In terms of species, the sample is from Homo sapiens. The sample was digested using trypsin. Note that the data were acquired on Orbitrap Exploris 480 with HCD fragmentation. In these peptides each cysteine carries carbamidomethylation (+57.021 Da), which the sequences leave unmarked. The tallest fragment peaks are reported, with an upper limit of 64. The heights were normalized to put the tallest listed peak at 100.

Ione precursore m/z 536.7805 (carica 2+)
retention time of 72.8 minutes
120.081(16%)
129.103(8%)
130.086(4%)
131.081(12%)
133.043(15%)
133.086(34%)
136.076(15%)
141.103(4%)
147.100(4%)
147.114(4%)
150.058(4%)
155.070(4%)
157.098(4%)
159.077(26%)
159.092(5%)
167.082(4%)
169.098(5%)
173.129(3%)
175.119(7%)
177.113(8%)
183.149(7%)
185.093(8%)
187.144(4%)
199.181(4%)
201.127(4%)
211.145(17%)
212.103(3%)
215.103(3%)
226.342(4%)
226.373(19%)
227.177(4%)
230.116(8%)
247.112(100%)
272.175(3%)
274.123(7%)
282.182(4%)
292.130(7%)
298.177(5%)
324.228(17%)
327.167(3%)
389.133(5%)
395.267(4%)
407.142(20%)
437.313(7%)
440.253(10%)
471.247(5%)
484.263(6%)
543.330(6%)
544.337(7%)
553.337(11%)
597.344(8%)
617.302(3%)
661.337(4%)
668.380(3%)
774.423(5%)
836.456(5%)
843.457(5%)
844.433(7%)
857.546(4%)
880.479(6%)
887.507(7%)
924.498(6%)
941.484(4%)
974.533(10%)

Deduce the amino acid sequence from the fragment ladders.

The precursor ion at m/z 536.7805 carries charge 2+, so its neutral mass is 1071.546 Da.

The y ladder begins at 19.018 (water plus a proton) and is read from the C-terminus:
y1 150.058: +131.040 = M
y2 247.112: +97.054 = P
y3 407.142: +160.030 = C(+57.02)
y 843.457: +436.315 = a gap that this step does not resolve
Delta mass, final y ion to intact peptide (MH+): 229.10 = a mass that would fit Q + T

Stepping through the b ions from the N-terminus, beginning from a proton (1.007):
b2 159.077: +158.070 = a mass that would fit A + S, or G + T
b3 230.116: +71.039 = A
b4 327.167: +97.051 = P
b5 440.253: +113.086 = L/I
b6 553.337: +113.084 = L/I

Given the precursor mass, the b ion at 553.337 and the y ion at 407.142 break bonds that are 113.08 apart: L/I

The steps fix <gap 158.070>APLLLCPM, where a mass stands for residues that they leave open. Any L could be I.

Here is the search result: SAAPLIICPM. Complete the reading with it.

Gap 158.070 -> SA (158.069)
Its calculated mass is 1071.546 Da, and the precursor gives 1071.546.

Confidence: 0.99
Peak annotations: 247.112 y2; 159.077 b2; 407.142 y3; 324.228 PLI internal; 133.043 imm. C(cam); 131.081 a2; 553.337 b6; 440.253 b5; 597.344 PLIIC internal; 230.116 b3; 437.313 PLII internal; 484.263 IICP internal; 389.133 y3-H2O; 843.457 y7; 282.182 APL internal; 395.267 APLI internal; 150.058 y1; 212.103 b3-H2O; 327.167 b4